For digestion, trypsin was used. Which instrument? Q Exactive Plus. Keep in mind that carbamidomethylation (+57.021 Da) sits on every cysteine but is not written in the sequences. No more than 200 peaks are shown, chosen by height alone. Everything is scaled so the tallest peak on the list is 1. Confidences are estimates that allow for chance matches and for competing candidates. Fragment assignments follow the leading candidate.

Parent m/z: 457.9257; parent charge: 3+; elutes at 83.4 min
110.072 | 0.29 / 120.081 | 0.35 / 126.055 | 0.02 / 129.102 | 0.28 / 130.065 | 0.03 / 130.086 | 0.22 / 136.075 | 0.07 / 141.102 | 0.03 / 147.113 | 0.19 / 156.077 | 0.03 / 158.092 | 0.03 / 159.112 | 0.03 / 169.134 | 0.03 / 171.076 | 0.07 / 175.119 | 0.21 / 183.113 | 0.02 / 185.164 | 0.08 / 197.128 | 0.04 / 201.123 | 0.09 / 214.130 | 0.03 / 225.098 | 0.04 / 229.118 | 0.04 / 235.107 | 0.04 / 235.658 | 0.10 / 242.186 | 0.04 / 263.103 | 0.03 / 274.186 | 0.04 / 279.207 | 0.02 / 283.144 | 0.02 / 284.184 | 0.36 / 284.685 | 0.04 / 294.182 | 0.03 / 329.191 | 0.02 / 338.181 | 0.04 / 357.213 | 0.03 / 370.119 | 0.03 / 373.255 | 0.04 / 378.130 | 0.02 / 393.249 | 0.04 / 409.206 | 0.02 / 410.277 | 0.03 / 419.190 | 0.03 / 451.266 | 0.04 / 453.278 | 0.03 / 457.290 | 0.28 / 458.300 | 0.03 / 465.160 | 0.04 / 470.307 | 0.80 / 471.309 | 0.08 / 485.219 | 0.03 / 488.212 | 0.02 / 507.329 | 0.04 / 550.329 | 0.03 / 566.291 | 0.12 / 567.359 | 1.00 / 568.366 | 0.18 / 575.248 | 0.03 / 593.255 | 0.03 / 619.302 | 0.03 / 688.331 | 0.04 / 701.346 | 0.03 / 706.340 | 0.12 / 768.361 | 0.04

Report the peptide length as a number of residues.
Number of residues: 12.

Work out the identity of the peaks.
y_1 +R at 175.12 | y_2 +V at 274.19 | y_3 +V at 373.26 | y_4 +P at 470.31 | y_4^2 at 235.66 | y_5 +P at 567.36 | y_5^2 at 284.18 | b_2 +LK at 242.19 | b_3 +D at 357.21 | b_5 +FD at 619.30 | b_6 +S at 706.34 | y_1-17 at 158.09 | y_4-17 at 453.28 | y_5-17 at 550.33 | b_6-18 at 688.33 | int VP-28 at 169.13 | int VP at 197.13 | int DF-28 at 235.11 | int DF at 263.10 | int VPP at 294.18 | int DFD at 378.13 | int VPPV at 393.25 | int DFDS at 465.16 | Imm-F at 120.08 | y_5^2 M+1 at 284.69 | y_4 M+1 at 471.31 | y_5 M+1 at 568.37

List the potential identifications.
#1 LKDFDSVPPVVR (almost certain)

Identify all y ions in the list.
y1, y2, y3, y4 and y5.